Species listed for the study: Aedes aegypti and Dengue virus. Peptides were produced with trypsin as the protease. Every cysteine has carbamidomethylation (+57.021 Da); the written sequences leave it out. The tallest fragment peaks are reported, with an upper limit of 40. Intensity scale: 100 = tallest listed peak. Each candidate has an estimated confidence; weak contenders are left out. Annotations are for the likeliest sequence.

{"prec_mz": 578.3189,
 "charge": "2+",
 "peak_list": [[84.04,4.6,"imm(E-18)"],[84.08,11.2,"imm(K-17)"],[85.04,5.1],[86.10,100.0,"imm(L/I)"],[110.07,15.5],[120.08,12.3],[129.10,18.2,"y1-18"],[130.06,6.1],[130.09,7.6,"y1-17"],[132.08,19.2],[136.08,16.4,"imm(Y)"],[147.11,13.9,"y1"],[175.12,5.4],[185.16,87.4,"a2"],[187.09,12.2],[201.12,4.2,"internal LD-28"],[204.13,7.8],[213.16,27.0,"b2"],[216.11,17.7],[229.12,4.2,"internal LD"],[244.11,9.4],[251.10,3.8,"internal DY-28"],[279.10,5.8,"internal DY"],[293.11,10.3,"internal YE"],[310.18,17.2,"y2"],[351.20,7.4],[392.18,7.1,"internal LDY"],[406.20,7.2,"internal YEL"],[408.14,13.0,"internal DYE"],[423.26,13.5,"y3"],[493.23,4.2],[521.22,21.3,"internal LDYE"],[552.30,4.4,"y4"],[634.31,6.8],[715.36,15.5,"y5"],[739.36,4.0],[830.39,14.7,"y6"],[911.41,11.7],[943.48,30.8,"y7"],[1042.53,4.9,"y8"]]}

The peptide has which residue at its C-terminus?
Lysine, K.

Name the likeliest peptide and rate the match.
LVLDYELYK
Confidence in the match: almost certain

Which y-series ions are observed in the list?
y1, y2, y3, y4, y5, y6, y7 and y8.

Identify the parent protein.
Uncharacterized protein (5566799, A0A6I8TCK4, Aedes aegypti), residues 111 to 119 (other genes whose proteins hold it: 1).

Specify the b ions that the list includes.
b2.